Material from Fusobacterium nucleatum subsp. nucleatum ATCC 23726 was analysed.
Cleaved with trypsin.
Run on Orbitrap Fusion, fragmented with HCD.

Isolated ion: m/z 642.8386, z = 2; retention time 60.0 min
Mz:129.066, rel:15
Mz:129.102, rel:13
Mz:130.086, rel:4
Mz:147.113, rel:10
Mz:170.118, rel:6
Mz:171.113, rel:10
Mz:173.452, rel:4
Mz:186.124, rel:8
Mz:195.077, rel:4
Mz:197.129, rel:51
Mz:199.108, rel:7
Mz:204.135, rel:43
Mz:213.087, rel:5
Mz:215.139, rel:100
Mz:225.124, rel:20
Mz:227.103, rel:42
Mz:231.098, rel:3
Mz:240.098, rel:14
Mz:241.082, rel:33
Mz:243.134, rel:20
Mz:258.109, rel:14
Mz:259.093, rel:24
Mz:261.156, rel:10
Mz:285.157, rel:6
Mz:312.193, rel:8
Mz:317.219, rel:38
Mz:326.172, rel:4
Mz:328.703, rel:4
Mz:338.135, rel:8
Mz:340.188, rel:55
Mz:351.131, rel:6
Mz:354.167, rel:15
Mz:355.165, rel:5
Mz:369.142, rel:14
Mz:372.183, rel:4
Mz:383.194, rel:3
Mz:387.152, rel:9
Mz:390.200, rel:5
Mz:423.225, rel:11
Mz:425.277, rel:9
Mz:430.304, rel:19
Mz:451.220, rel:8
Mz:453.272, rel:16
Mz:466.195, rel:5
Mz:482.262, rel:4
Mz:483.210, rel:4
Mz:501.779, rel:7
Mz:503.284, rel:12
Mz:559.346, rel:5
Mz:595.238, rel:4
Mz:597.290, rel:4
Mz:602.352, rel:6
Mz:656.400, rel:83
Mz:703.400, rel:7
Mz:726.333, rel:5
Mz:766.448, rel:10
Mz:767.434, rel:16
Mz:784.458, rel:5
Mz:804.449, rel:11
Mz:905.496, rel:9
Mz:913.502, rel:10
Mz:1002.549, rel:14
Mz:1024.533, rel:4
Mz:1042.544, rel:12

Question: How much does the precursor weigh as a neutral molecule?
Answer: By the relation M = (m/z − 1.00728) × 2, M is 1283.663 Da.

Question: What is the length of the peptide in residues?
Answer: Number of residues: 11.

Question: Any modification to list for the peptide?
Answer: None to report.

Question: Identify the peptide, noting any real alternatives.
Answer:
1. EIEEQPEIIGK: very high

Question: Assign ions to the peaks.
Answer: 129.102 is y1-H2O | 130.086 is y1-NH3 | 147.113 is y1 | 171.113 is IG internal | 186.124 is y2-H2O | 199.108 is PE-CO internal | 204.135 is y2 | 215.139 is a2 | 225.124 is b2-H2O | 227.103 is PE internal | 231.098 is EE-CO internal | 240.098 is EQ-H2O internal | 241.082 is EE-H2O internal | 243.134 is b2 | 258.109 is EQ internal | 259.093 is EE internal | 317.219 is y3 | 328.703 is y6^2+ | 340.188 is PEI internal | 354.167 is b3-H2O | 355.165 is EQP internal | 369.142 is EEQ-H2O internal | 387.152 is EEQ internal | 430.304 is y4 | 453.272 is PEII internal | 483.210 is b4-H2O | 559.346 is y5 | 656.400 is y6 | 726.333 is b6 | 766.448 is y7-H2O | 767.434 is y7-NH3 | 784.458 is y7 | 913.502 is y8 | 1024.533 is y9-H2O | 1042.544 is y9